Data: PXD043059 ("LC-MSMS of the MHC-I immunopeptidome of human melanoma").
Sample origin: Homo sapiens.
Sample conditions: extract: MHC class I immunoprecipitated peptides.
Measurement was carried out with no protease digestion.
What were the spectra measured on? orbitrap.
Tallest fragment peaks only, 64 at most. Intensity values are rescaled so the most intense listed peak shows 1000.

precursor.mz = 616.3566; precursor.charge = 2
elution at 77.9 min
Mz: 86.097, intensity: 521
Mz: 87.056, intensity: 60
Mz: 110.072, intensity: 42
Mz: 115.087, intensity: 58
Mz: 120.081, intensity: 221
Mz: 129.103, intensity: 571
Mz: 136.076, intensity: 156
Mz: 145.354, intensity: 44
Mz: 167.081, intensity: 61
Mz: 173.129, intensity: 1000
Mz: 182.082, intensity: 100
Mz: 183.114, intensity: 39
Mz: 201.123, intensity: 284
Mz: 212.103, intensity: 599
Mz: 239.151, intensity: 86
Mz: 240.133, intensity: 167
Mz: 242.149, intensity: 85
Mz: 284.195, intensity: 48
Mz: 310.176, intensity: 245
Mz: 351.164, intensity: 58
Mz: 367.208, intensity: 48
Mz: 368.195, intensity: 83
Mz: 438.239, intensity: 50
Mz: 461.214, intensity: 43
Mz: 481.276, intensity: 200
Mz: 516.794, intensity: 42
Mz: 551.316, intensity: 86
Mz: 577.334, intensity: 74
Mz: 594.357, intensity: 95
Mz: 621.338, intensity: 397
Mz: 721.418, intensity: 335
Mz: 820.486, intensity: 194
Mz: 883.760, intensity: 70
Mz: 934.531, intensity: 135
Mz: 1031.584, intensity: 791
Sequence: SLPNVGLIQKY
Confidence: 0.99
Mods: none | Theoretical neutral mass: 1230.6972 Da | Error: +1.2 ppm | Share of listed intensity explained: 71% | Cleavages seen: 8 of 10 | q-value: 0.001 | Protein: WD repeat-containing protein 35 (WDR35, Q9P2L0) | Location: 530-540 | Taxon: Homo sapiens | Neutral mass: 1230.699 Da
What each peak is:
182.082	y1
310.176	y2
438.239	y3
551.316	y4
721.418	y6
820.486	y7
934.531	y8
1031.584	y9
201.123	b2
183.114	b2-H2O
173.129	a2
212.103	internal PN
242.149	internal IQ
284.195	internal GLI
481.276	internal PNVGL
594.357	internal PNVGLI
86.097	imm(L/I)
87.056	imm(N)
136.076	imm(Y)